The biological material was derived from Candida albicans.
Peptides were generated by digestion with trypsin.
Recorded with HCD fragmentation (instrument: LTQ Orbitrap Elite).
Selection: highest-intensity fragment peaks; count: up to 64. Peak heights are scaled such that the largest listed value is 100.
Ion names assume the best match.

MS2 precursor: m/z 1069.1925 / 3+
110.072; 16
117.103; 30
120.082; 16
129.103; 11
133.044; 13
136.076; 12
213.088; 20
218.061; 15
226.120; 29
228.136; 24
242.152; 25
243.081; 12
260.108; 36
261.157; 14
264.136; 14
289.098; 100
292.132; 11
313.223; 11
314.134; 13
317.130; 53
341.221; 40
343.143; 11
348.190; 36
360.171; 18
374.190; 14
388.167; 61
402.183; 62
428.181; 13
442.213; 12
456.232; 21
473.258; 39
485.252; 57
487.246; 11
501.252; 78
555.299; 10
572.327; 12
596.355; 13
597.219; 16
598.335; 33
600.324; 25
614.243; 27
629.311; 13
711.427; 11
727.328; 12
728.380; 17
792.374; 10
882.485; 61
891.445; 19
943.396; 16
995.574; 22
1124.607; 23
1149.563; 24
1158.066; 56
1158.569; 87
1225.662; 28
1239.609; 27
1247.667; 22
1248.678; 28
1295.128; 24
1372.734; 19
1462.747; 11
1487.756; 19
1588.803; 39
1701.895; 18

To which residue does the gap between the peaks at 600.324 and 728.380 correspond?
Observed difference: 128.056. Matching residue: glutamine (Q). Residue mass: 128.059.

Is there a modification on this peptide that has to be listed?
Yes. Mods: carbamidomethylation on C2.

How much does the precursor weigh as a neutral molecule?
That works out to 3204.556 Da: (m/z − 1.00728) × 3.

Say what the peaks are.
[(261.16, "y2+ +NK"), (348.19, "y3+ +S"), (485.25, "y4+ +H"), (598.34, "y5+ +L"), (711.43, "y6+ +I"), (882.49, "y8+ +GN"), (995.57, "y9+ +I"), (1124.61, "y10+ +E"), (1225.66, "y11+ +T"), (1372.73, "y12+ +F"), (1487.76, "y13+ +D"), (1588.80, "y14+ +T"), (1701.90, "y15+ +I"), (1158.07, "y21++"), (1239.61, "y22++ +Y"), (260.11, "b2+ +VC[Carbamidomethyl]"), (317.13, "b3+ +G"), (388.17, "b4+ +A"), (501.25, "b5+ +L"), (600.32, "b6+ +V"), (728.38, "b7+ +Q"), (891.45, "b8+ +Y"), (129.10, "y1-H2O+"), (1149.56, "y21-NH3++"), (1295.13, "y23-NH3++"), (360.17, "a4+"), (473.26, "a5+"), (572.33, "a6+"), (213.09, "int PD"), (218.06, "int C[Carbamidomethyl]G"), (228.14, "int VQ"), (242.15, "int GAL"), (264.14, "int QY-CO"), (289.10, "int C[Carbamidomethyl]GA"), (292.13, "int QY"), (314.13, "int PDT"), (341.22, "int LVQ"), (402.18, "int C[Carbamidomethyl]GAL"), (428.18, "int PDTN"), (614.24, "int PDTNGE"), (110.07, "H immonium"), (120.08, "F immonium"), (133.04, "C(cam) immonium"), (136.08, "Y immonium"), (1158.57, "y21++ 13C")]

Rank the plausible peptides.
VC[Carbamidomethyl]GALVQYPDTNGEITDFTEIGNILHSNK (prob. 99%)

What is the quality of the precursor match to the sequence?
We calculate m/z 1069.1872, so the error is +5.0 ppm.

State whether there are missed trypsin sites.
No, none.

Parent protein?
Glycine cleavage system P protein (GCV2, A0A1D8PE97), residues 247 to 275.

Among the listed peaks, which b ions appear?
b2, b3, b4, b5, b6, b7 and b8.